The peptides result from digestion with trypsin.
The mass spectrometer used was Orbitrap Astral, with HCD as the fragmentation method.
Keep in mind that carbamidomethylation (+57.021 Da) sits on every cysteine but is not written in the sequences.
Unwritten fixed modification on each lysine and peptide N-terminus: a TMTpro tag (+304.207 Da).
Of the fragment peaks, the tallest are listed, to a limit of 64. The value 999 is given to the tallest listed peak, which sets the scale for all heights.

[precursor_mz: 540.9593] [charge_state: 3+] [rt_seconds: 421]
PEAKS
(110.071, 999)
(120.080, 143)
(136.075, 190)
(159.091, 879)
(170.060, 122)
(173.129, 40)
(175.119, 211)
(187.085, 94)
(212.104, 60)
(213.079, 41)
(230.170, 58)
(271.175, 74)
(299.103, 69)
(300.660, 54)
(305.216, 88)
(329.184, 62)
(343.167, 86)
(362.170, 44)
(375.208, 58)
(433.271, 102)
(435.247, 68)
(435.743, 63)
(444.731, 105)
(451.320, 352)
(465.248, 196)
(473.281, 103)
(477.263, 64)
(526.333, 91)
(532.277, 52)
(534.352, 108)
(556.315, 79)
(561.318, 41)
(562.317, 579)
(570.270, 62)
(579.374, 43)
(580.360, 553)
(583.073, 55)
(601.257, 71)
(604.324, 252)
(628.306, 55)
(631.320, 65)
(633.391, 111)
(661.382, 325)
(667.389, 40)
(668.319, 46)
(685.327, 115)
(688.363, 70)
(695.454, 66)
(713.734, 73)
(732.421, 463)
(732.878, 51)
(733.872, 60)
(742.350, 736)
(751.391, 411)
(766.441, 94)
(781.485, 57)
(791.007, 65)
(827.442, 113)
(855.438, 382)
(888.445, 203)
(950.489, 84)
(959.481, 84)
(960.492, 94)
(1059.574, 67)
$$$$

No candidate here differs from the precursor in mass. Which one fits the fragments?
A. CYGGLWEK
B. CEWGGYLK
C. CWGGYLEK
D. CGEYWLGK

Candidate A.

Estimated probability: 98%
Annotated peaks:
* 136.08 = immonium Y
* 159.09 = immonium W
* 305.22 = whole tag
* 375.21 = y3-NH3²⁺
* 451.32 = y1
* 465.25 = b1
* 580.36 = y2
* 628.31 = b2
* 685.33 = b3
* 742.35 = b4
* 766.44 = y3
* 827.44 = a5
* 855.44 = b5
Likely co-fragmented peptide: GAEVAHFMNALR, 3+, precursor 540.63. Ions: y1 175.12, b2 433.27, y4 473.28, b3 562.32, y5 604.32, b4 661.38, b5 732.42, y6 751.39, y7 888.45, y8 959.48